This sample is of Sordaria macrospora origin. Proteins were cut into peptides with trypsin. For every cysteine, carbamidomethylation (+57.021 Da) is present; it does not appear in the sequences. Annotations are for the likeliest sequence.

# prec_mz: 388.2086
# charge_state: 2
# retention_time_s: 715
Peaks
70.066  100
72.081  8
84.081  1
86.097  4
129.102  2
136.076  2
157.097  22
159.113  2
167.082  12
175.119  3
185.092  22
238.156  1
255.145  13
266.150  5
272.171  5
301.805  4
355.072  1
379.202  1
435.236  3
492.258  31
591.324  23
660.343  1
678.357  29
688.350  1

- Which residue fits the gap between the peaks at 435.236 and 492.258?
  The step is 57.022; glycine (G) has residue mass 57.021 and matches it.

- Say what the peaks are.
  * 175.119 = y1 +R
* 272.171 = y2 +P
* 435.236 = y3 +Y
* 492.258 = y4 +G
* 591.324 = y5 +V
* 678.357 = y6 +S
* 185.092 = b2 +PS
* 255.145 = y2-NH3
* 660.343 = y6-H2O
* 167.082 = b2-H2O
* 266.150 = b3-H2O
* 157.097 = a2
* 379.202 = precursor-H2O++
* 70.066 = immonium P
* 72.081 = immonium V
* 136.076 = immonium Y

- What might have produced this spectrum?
  PSVGYPR
Match confidence: high
Could also be: n/a

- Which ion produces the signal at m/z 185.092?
  That peak, m/z 185.092, is b2: the first 2 residues (PS), charge 1+.